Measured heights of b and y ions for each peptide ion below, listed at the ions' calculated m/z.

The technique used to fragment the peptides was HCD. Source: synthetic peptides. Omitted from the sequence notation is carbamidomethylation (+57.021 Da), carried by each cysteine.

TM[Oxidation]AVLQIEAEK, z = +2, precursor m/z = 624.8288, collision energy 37
147.113(21) y(1)
249.090(100) b(2)
276.155(13) y(2)
320.127(74) b(3)
347.193(38) y(3)
359.193(1) y(6)++
419.196(12) b(4)
476.235(39) y(4)
532.280(2) b(5)
574.305(1) y(10)++
589.319(32) y(5)
660.339(2) b(6)
717.378(16) y(6)
773.423(1) b(7)
830.462(42) y(7)
929.530(17) y(8)
973.502(1) b(9)
1000.567(29) y(9)

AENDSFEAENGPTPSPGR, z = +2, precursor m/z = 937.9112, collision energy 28
175.119(7) y(1)
201.087(14) b(2)
232.140(4) y(2)
315.130(8) b(3)
329.193(69) y(3)
416.225(9) y(4)
430.157(16) b(4)
513.278(100) y(5)
517.189(13) b(5)
614.326(5) y(6)
664.257(12) b(6)
679.820(1) y(13)++
711.378(29) y(7)
768.400(59) y(8)
793.300(16) b(7)
837.871(4) y(16)++
864.337(10) b(8)
882.443(51) y(9)
993.380(10) b(9)
1011.485(43) y(10)
1082.522(63) y(11)
1107.422(6) b(10)
1164.444(7) b(11)
1211.565(49) y(12)
1358.634(22) y(13)
1362.544(6) b(13)
1445.666(13) y(14)
1546.629(3) b(15)
1560.693(3) y(15)
1674.735(1) y(16)

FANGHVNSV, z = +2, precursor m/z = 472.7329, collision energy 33
118.086(100) y(1)
205.118(80) y(2)
219.113(85) b(2)
527.236(52) b(5)
626.305(36) b(6)
726.353(48) y(7)
797.390(40) y(8)

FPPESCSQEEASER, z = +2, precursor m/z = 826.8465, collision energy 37
175.119(15) y(1)
245.128(12) b(2)
304.162(1) y(2)
342.181(1) b(3)
391.194(5) y(3)
462.231(17) y(4)
591.273(11) y(5)
704.786(18) y(12)++
720.316(8) y(6)
753.312(56) y(13)++
848.374(8) y(7)
935.406(19) y(8)
1095.437(13) y(9)
1182.469(39) y(10)
1311.512(18) y(11)
1408.564(100) y(12)

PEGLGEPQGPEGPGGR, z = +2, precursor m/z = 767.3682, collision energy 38
175.119(14) y(1)
227.103(55) b(2)
232.140(2) y(2)
284.124(64) b(3)
386.215(8) y(4)
397.208(7) b(4)
443.236(35) y(5)
476.236(6) y(10)++
583.272(9) b(6)
669.331(14) y(7)
726.353(27) y(8)
854.411(12) y(9)
951.464(100) y(10)
1080.507(7) y(11)
1137.528(28) y(12)
1250.612(5) y(13)
1307.634(17) y(14)
1436.676(4) y(15)

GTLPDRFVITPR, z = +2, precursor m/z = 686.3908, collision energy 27
175.119(40) y(1)
272.172(19) y(2)
373.219(10) y(3)
444.774(100) y(7)++
486.303(8) y(4)
550.809(17) b(10)++
550.814(17) y(9)++
599.335(10) b(11)++
640.341(7) b(6)
732.440(14) y(6)
886.478(9) b(8)
999.562(29) b(9)
1100.610(38) b(10)
1100.621(38) y(9)
1197.663(7) b(11)

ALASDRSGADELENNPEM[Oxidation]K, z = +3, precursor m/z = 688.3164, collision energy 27
147.113(8) y(1)
185.128(44) b(2)
256.166(10) b(3)
260.625(1) y(4)++
294.148(14) y(2)
343.198(2) b(4)
374.668(2) y(6)++
423.191(2) y(3)
439.190(2) y(7)++
458.225(1) b(5)
472.725(4) b(10)++
495.732(5) y(8)++
520.244(53) y(4)
537.247(15) b(11)++
593.789(6) b(12)++
614.326(2) b(6)
634.286(15) y(5)
653.285(2) y(11)++
658.310(3) b(13)++
701.358(1) b(7)
715.331(3) b(14)++
748.329(37) y(6)
758.379(4) b(8)
772.353(8) b(15)++
803.362(4) y(14)++
829.416(9) b(9)
860.876(4) y(15)++
877.372(36) y(7)
885.400(2) b(17)++
904.392(25) y(16)++
939.910(100) y(17)++
944.443(16) b(10)
990.456(10) y(8)
996.452(4) y(18)++
1073.486(50) b(11)
1119.499(4) y(9)
1186.570(12) b(12)
1315.612(7) b(13)
1429.655(1) b(14)
1543.698(2) b(15)

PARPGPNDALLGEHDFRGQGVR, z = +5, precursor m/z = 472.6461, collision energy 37
169.097(31) b(2)
175.119(49) y(1)
325.198(12) b(3)
357.853(16) y(9)+++
403.201(60) b(8)++
410.233(100) y(7)++
438.720(35) b(9)++
467.746(35) y(8)++
479.272(26) b(5)
516.289(19) y(5)
536.276(35) y(9)++
600.797(17) y(10)++
629.308(88) y(11)++
685.850(56) y(12)++
742.392(18) y(13)++
805.395(25) b(8)
876.432(19) b(9)
892.445(24) y(16)++

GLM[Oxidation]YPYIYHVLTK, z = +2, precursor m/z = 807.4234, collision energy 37
147.113(28) y(1)
171.113(57) b(2)
248.160(29) y(2)
318.148(100) b(3)
361.245(20) y(3)
460.313(18) y(4)
567.321(16) y(9)++
597.372(36) y(5)
760.435(32) y(6)
873.519(24) y(7)
1036.583(18) y(8)
1133.635(63) y(9)
1296.699(6) y(10)

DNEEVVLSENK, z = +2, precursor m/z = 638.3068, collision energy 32
147.113(6) y(1)
230.077(68) b(2)
261.156(45) y(2)
359.120(35) b(3)
390.198(15) y(3)
477.230(76) y(4)
488.162(33) b(4)
587.231(18) b(5)
590.314(85) y(5)
686.299(5) b(6)
689.383(100) y(6)
788.451(64) y(7)
799.383(1) b(7)
917.494(42) y(8)
1046.536(25) y(9)

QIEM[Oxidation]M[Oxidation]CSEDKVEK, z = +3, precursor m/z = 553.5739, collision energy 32
147.113(100) y(1)
242.150(17) b(2)
252.163(21) y(4)++
276.155(65) y(2)
309.676(23) y(5)++
375.224(42) y(3)
417.714(45) y(7)++
497.729(71) y(8)++
503.319(43) y(4)
518.228(12) b(4)
571.247(98) y(9)++
618.346(56) y(5)
644.765(75) y(10)++
665.263(6) b(5)
709.286(75) y(11)++
747.388(58) y(6)
756.804(6) b(12)++
765.828(6) y(12)++
834.420(88) y(7)
994.451(50) y(8)
1141.486(13) y(9)

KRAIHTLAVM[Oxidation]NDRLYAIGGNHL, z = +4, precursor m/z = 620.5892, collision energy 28
132.102(18) y(1)
269.161(20) y(2)
303.695(48) b(5)++
305.669(7) y(6)++
354.219(43) b(6)++
410.761(65) b(7)++
440.225(6) y(4)
446.280(52) b(8)++
469.325(5) b(4)
495.814(21) b(9)++
497.245(32) y(13)+++
497.247(32) y(5)
545.975(5) b(14)+++
557.312(5) y(10)++
569.332(4) b(10)++
600.330(100) b(15)+++
606.383(23) b(5)
610.331(12) y(6)
624.009(23) b(16)+++
625.324(7) y(17)+++
671.847(13) y(12)++
681.368(21) y(7)
737.732(12) b(20)+++
745.364(35) y(13)++
794.899(30) y(14)++
830.417(66) y(15)++
844.431(10) y(8)
886.959(22) y(16)++
935.509(15) b(16)++
937.483(14) y(17)++